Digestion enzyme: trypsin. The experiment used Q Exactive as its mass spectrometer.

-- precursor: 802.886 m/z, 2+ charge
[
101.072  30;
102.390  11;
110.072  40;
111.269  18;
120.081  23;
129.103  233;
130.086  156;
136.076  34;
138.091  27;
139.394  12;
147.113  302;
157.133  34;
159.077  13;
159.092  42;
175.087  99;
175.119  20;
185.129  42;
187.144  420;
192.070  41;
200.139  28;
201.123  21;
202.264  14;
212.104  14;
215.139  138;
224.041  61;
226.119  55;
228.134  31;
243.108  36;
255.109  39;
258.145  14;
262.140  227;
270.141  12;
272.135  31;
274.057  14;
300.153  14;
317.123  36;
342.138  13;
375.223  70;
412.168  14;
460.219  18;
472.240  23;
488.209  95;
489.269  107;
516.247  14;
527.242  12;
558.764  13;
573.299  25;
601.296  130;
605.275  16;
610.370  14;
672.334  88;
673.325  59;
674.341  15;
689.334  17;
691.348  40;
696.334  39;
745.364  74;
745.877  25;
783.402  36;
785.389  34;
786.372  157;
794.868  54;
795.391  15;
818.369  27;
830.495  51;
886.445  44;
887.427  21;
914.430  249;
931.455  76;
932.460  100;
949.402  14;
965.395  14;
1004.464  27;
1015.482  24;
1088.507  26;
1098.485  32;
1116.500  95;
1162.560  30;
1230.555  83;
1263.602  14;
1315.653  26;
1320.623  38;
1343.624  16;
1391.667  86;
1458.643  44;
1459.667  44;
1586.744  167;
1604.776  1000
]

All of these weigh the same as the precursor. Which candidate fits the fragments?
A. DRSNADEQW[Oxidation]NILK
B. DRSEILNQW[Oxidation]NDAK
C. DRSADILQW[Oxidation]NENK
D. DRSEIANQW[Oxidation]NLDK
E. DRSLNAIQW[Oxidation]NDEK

The answer is D. Ion types: b and y; matched: 4 for A, 7 for B, 4 for C, 18 for D and 4 for E.

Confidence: 90%
Peak identities: y1+ 147.113, y2+ 262.140, y3+ 375.223, y4+ 489.269, y5+ 691.348, y8+ 1004.464, y12++ 745.364, b2+ 272.135, b4+ 488.209, b5+ 601.296, b6+ 672.334, b7+ 786.372, b8+ 914.430, b9+ 1116.500, b9++ 558.764, b10+ 1230.555, b11+ 1343.624, b12+ 1458.643, y1-H2O+ 129.103, y1-NH3+ 130.086, y4-NH3+ 472.240, y5-H2O+ 673.325, y11-H2O+ 1315.653, b2-NH3+ 255.109, b3-NH3+ 342.138, b9-H2O+ 1098.485, a5+ 573.299, a9+ 1088.507, immonium Q 101.072, immonium W 159.092